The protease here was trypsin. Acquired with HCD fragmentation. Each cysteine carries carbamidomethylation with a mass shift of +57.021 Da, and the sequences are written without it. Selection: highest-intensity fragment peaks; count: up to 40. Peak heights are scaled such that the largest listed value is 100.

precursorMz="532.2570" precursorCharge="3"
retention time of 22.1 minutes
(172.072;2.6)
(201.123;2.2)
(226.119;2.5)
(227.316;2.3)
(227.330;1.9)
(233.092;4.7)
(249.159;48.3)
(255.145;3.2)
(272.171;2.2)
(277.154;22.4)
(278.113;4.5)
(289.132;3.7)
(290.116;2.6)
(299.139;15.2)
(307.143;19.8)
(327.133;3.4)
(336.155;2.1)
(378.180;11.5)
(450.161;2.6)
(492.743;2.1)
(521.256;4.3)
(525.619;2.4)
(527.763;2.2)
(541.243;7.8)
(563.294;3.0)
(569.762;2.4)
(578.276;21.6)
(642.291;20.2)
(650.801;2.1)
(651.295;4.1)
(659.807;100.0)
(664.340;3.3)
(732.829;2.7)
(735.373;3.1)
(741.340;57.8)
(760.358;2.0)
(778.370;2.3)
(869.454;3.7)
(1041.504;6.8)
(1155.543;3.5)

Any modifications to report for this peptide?
None.

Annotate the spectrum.
y2 (307.143); y3 (378.180); y4 (541.243); y5 (642.291); y7 (869.454); y8(2+) (492.743); y9 (1041.504); y9(2+) (521.256); y10 (1155.543); y10(2+) (578.276); y11(2+) (659.807); y12(2+) (741.340); b2 (277.154); b9(2+) (527.763); y2-18 (289.132); y2-17 (290.116); y10-17(2+) (569.762); y11-18(2+) (650.801); y11-17(2+) (651.295); y12-17(2+) (732.829); a2 (249.159); internal NG (172.072); internal VT (201.123); internal YN (278.113); internal YY-28 (299.139); internal YY (327.133); internal TYA (336.155); internal YNGD (450.161)

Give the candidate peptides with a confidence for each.
IYYNGDKVTYACK 99%